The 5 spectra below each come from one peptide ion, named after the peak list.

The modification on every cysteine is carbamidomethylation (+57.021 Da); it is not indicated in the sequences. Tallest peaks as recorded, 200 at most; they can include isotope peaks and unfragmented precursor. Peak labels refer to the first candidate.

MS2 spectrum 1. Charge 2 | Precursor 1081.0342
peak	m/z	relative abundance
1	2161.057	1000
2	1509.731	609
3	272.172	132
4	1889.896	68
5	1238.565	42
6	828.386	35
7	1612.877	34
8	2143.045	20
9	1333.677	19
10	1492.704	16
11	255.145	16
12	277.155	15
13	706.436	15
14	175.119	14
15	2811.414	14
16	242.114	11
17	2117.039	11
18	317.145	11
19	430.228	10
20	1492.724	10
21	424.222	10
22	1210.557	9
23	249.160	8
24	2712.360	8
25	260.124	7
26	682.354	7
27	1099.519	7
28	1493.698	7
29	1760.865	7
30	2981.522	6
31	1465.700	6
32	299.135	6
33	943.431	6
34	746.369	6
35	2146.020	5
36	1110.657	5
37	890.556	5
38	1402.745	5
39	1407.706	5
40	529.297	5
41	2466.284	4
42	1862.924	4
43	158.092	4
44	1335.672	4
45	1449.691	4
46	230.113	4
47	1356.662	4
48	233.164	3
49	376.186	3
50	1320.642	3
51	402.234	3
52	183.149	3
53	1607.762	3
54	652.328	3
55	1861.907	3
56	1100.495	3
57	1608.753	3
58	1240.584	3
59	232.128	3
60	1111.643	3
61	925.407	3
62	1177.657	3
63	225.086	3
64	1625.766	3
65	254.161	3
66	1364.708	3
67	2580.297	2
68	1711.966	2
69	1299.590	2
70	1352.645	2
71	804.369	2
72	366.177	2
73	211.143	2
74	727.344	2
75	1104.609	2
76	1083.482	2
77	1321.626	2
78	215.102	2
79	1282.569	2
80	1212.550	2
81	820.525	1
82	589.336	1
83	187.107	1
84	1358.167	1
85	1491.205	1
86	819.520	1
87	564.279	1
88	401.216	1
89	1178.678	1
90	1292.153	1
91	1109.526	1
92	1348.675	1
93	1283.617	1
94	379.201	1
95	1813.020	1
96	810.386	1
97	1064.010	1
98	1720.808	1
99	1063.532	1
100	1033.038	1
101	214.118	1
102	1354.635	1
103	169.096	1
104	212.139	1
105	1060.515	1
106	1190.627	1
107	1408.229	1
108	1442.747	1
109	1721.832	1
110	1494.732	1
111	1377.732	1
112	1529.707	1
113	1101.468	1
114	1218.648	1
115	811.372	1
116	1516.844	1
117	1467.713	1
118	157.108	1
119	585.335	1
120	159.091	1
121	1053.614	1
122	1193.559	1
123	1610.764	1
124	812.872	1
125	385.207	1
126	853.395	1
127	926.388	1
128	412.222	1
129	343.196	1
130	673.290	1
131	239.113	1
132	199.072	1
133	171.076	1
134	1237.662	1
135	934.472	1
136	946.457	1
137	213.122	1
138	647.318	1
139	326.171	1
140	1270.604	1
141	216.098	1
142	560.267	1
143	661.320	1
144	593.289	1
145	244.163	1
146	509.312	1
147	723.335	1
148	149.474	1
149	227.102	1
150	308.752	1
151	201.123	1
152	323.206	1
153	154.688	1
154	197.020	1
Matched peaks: 175.12 is y_1 | 272.17 is y_2 | 401.22 is y_3 | 564.28 is y_4 | 727.34 is y_5 | 828.39 is y_6 | 1099.52 is y_8 | 1299.59 is y_10 | 1509.73 is y_12 | 277.16 is b_2 | 424.22 is b_3 | 652.33 is b_5 | 1218.65 is b_10 | 1333.68 is b_11 | 1760.87 is b_14 | 1889.90 is b_15 | 157.11 is y_1-H2O | 158.09 is y_1-NH3 | 254.16 is y_2-H2O | 255.15 is y_2-NH3 | 925.41 is y_7-H2O | 926.39 is y_7-NH3 | 1210.56 is y_9-H2O | 1282.57 is y_10-NH3 | 1492.70 is y_12-NH3 | 746.37 is y_12-H2O++ | 804.37 is y_13-NH3++ | 1720.81 is y_14-NH3 | 249.16 is a_2 | 1861.91 is a_15 | 2161.06 is prec | 183.15 is internal PL-CO | 211.14 is internal PL | 227.10 is internal EP | 326.17 is internal IDP | 376.19 is internal FID | 682.35 is internal PLAERD | 1493.70 is y_12-NH3 13C | 1862.92 is a_15 13C
What it could be:
1) YLFIDPLAERDTYYEPR - 0.90
Modifications: none

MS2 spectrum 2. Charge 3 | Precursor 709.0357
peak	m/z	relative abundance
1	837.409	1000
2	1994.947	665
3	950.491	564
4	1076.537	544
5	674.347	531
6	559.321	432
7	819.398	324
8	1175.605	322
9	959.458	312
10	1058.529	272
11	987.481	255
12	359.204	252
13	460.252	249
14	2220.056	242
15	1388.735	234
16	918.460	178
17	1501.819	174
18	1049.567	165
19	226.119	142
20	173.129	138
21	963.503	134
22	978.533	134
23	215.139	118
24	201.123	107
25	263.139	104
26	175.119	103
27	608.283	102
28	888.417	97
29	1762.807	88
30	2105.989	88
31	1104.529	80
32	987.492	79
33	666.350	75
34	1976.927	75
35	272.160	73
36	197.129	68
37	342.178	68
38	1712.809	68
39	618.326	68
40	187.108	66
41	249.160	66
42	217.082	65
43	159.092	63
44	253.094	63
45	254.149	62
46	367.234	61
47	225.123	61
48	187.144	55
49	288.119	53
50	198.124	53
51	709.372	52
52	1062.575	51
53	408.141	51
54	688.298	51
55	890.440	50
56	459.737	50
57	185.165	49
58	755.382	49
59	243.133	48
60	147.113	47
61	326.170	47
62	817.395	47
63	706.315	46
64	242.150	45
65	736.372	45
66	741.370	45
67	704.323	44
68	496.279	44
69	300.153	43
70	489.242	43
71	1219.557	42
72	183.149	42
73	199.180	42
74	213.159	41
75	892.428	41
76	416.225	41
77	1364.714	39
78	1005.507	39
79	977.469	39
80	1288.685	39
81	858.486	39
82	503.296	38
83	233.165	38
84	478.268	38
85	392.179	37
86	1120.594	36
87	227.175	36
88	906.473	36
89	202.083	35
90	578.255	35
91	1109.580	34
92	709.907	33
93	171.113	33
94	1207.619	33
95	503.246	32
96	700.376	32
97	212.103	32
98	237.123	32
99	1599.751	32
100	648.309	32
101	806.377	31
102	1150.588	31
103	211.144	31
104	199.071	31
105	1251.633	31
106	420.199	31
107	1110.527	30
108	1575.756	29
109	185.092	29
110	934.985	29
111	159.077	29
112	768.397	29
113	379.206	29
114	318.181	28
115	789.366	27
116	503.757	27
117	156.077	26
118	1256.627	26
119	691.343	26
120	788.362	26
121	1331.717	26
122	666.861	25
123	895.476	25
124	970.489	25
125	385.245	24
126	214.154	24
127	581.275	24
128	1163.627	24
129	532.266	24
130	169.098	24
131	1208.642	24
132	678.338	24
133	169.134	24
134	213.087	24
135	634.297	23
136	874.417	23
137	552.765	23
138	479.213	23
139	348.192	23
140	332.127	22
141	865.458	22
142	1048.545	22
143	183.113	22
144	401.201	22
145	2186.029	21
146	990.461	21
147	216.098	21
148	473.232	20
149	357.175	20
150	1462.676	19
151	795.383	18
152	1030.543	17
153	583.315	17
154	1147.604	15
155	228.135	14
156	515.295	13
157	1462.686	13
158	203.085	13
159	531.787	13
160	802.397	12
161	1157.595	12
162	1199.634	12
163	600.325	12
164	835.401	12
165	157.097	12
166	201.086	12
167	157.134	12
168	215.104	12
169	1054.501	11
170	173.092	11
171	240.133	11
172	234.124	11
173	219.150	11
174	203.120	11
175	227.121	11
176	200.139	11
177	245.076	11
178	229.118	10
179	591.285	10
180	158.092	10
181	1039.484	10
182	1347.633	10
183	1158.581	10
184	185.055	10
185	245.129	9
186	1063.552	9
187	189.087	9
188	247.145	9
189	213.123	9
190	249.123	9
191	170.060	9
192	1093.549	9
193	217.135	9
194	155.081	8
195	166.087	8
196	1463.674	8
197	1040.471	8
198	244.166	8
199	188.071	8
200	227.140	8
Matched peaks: 175.12 is y_1 | 359.20 is y_3 | 460.25 is y_4 | 559.32 is y_5 | 674.35 is y_6 | 837.41 is y_7 | 950.49 is y_8 | 1049.57 is y_9 | 1120.59 is y_10 | 1207.62 is y_11 | 242.15 is b_2 | 379.21 is b_3 | 591.29 is b_5 | 819.40 is b_7 | 918.46 is b_8 | 459.74 is b_8++ | 1005.51 is b_9 | 503.25 is b_9++ | 1076.54 is b_10 | 1175.61 is b_11 | 1288.69 is b_12 | 158.09 is y_1-NH3 | 245.13 is y_2-NH3 | 342.18 is y_3-NH3 | 225.12 is b_2-NH3 | 401.20 is b_7-H2O++ | 987.49 is b_9-H2O | 1058.53 is b_10-H2O | 1157.60 is b_11-H2O | 1158.58 is b_11-NH3 | 214.15 is a_2 | 1048.55 is a_10 | 1147.60 is a_11 | 157.10 is internal PS-CO | 159.08 is internal SA | 169.10 is internal VS-H2O | 171.11 is internal AV | 173.13 is internal VT-CO | 183.11 is internal VT-H2O | 183.15 is internal PL-CO | 185.09 is internal PS | 185.17 is internal VI-CO | 187.11 is internal VS | 201.12 is internal VT | 211.14 is internal PL | 213.09 is internal DP | 213.16 is internal VI | 215.10 is internal DV | 229.12 is internal LD | 253.09 is internal HD | 326.17 is internal DPL | 392.18 is internal IYD | 479.21 is internal YDVT
What it could be:
1) IQHDPLDVSAVIYDVTPSR - 0.98
Modifications: none

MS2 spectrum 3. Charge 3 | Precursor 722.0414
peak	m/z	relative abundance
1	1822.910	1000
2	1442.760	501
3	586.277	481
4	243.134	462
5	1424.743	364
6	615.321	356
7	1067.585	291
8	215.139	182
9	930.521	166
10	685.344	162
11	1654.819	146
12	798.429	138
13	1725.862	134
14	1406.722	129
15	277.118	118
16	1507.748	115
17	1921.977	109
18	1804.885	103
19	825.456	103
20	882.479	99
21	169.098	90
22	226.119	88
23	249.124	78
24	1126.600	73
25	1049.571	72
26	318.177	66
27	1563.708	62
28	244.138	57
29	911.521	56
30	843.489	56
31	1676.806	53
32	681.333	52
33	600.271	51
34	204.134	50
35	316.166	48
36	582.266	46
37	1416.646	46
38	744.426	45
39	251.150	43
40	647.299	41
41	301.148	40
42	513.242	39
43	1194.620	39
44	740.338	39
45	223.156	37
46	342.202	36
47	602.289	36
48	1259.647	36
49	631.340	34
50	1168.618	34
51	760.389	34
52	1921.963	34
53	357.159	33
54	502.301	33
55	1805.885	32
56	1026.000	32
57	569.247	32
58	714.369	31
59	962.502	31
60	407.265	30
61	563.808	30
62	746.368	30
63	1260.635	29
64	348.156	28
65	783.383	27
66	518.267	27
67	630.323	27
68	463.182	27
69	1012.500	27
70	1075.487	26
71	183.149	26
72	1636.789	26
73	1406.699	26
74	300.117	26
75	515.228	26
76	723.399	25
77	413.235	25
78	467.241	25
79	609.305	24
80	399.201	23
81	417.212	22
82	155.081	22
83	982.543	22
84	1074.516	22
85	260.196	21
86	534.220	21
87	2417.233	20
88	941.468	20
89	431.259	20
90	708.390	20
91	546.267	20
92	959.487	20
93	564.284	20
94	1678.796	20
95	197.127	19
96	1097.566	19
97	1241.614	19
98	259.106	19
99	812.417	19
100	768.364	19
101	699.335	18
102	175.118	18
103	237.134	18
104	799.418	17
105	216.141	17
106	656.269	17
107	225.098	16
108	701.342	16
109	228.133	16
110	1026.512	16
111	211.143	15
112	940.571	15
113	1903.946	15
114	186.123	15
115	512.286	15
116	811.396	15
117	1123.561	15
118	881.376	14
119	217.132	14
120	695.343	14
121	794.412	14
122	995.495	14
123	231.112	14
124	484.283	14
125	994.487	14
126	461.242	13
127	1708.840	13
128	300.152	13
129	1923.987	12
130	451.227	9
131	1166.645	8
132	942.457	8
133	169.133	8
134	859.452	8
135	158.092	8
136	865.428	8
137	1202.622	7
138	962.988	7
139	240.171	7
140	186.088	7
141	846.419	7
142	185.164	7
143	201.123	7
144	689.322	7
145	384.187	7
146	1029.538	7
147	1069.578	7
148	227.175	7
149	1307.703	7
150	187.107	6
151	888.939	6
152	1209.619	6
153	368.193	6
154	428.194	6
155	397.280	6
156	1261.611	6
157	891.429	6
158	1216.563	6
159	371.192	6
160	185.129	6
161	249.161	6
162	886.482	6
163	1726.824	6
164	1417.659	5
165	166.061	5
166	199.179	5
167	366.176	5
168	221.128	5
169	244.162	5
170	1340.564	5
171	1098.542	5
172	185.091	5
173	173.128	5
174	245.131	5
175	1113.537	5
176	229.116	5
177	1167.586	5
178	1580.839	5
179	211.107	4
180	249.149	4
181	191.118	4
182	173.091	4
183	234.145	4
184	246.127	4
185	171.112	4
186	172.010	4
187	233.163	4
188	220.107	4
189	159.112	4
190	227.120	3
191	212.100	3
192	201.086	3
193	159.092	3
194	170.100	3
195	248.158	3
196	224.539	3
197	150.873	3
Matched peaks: 260.20 is y_2 | 407.27 is y_3 | 204.13 is y_3++ | 708.39 is y_6 | 959.49 is y_8 | 1074.52 is y_9 | 1202.62 is y_10 | 1259.65 is y_11 | 630.32 is y_11++ | 1406.70 is y_12 | 1507.75 is y_13 | 1654.82 is y_14 | 1725.86 is y_15 | 1822.91 is y_16 | 1921.98 is y_17 | 1026.00 is y_18++ | 243.13 is b_2 | 342.20 is b_3 | 962.50 is b_9 | 941.47 is y_8-H2O | 942.46 is y_8-NH3 | 1241.61 is y_11-H2O | 695.34 is y_12-NH3++ | 1636.79 is y_14-H2O | 1708.84 is y_15-NH3 | 1804.89 is y_16-H2O | 1903.95 is y_17-H2O | 215.14 is a_2 | 301.15 is internal GKD | 316.17 is internal PAF | 348.16 is internal AEF | 417.21 is internal PAFT | 461.24 is internal AEFL | 564.28 is internal PAFTF | 216.14 is a_2 13C | 244.14 is b_2 13C | 1805.89 is y_16-H2O 13C
What it could be:
1) IEVPAFTFGKDNHTAEFLK - 0.99
Modifications: none

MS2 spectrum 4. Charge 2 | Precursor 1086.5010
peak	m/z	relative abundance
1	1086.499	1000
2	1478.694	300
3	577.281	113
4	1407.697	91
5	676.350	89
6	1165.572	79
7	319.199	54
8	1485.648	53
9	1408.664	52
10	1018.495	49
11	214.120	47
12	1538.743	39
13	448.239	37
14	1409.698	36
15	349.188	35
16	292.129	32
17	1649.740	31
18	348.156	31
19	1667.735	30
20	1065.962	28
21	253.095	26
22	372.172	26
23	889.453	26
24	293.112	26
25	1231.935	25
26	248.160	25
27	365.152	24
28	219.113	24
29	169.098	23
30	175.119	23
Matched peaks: 248.16 is y_2 | 319.20 is y_3 | 448.24 is y_4 | 577.28 is y_5 | 676.35 is y_6 | 889.45 is y_8 | 1018.50 is y_9 | 1165.57 is y_10 | 1407.70 is y_12 | 1538.74 is y_13 | 214.12 is b_3 | 1649.74 is y_14-NH3 | 1086.50 is prec++ | 293.11 is internal YE
What it could be:
1) AAAYEQMNQFENVVEEATK - 0.99
Modifications: none

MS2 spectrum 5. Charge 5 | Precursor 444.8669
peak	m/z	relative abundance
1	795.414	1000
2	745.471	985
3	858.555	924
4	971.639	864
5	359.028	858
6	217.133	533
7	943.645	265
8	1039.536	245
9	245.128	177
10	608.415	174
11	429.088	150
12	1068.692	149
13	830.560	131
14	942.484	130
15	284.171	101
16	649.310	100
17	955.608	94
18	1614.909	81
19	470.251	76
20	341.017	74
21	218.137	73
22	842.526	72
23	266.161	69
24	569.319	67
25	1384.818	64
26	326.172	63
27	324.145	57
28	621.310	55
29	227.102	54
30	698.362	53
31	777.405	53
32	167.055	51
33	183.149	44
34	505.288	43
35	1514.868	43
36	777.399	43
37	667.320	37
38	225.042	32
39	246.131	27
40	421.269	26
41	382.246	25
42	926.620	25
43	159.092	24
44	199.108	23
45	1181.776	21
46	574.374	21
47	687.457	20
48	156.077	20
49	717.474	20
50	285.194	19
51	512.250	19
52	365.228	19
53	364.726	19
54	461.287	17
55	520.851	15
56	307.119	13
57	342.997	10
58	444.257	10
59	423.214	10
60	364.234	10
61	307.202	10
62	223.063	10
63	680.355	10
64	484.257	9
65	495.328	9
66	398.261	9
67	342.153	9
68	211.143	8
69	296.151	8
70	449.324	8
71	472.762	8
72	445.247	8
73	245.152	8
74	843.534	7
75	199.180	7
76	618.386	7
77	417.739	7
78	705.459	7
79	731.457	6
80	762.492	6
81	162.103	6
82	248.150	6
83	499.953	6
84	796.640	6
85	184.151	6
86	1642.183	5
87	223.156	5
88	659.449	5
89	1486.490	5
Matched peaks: 284.17 is y_2 | 470.25 is y_3 | 569.32 is y_4 | 698.36 is y_5 | 795.41 is y_6 | 942.48 is y_7 | 1039.54 is y_8 | 285.19 is b_3 | 382.25 is b_4 | 495.33 is b_5 | 608.42 is b_6 | 745.47 is b_7 | 858.56 is b_8 | 971.64 is b_9 | 1068.69 is b_10 | 1181.78 is b_11 | 266.16 is y_2-H2O | 680.36 is y_5-H2O | 777.41 is y_6-H2O | 364.23 is b_4-H2O | 364.73 is b_7-NH3++ | 421.27 is b_8-NH3++ | 717.47 is a_7 | 830.56 is a_8 | 943.65 is a_9 | 183.15 is internal PI-CO | 199.11 is internal PE-CO | 211.14 is internal PI | 217.13 is internal PF-CO | 227.10 is internal PE | 245.13 is internal PF | 296.15 is internal WH-CO | 324.15 is internal WH | 326.17 is internal PEV | 423.21 is internal VWH | 461.29 is internal PILH | 512.25 is internal PEVW | 574.37 is internal PILHI | 649.31 is internal PEVWH | 687.46 is internal PILHII | 159.09 is imm. W | 184.15 is internal PI-CO 13C | 218.14 is internal PF-CO 13C | 246.13 is internal PF 13C
What it could be:
1) KGVPILHIIPIPFPEVWHK - 0.99
Modifications: none

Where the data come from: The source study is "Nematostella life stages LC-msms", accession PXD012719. Sample: Nematostella vectensis. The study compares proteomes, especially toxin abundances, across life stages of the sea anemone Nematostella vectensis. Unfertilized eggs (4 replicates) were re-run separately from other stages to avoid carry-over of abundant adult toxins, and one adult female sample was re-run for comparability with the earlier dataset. The digestion used trypsin. The mass spectrometer used for acquisition was Q Exactive. The peak lists were processed by MaxQuant, which moves fragments of known charge to their 1+ m/z.